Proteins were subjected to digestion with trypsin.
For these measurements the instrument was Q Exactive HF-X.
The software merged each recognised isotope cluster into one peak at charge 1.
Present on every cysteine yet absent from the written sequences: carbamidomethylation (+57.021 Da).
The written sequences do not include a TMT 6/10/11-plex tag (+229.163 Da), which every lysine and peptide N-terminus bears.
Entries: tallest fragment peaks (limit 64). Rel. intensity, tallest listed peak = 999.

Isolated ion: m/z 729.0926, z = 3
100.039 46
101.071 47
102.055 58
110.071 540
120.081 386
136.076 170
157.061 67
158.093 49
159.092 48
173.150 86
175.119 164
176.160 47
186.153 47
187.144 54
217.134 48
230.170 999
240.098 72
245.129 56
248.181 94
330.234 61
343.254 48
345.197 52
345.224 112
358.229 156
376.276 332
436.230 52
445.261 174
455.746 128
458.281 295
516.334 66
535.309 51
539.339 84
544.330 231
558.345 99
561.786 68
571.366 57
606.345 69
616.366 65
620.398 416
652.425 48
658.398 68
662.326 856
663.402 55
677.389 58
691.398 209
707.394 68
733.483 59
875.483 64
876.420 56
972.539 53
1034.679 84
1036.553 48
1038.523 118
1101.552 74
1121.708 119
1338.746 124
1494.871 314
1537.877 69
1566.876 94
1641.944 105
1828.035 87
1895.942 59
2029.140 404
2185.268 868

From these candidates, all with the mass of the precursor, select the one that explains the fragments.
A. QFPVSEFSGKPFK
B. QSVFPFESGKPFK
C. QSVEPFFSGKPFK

Select B (QSVFPFESGKPFK). The b and y ion matches total 6 for A, 11 for B and 9 for C.

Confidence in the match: 99%
Marked peaks:
101.071 imm(Q)
102.055 imm(E)
120.081 imm(F)
230.170 cleaved tag
330.234 a1
358.229 b1
376.276 y1
445.261 b2
516.334 a3
544.330 b3
620.398 y3
663.402 a4
691.398 b4
875.483 internal PFESGK
1034.679 y5
1121.708 y6
1494.871 y9
1641.944 y10
1828.035 y12
2185.268 prec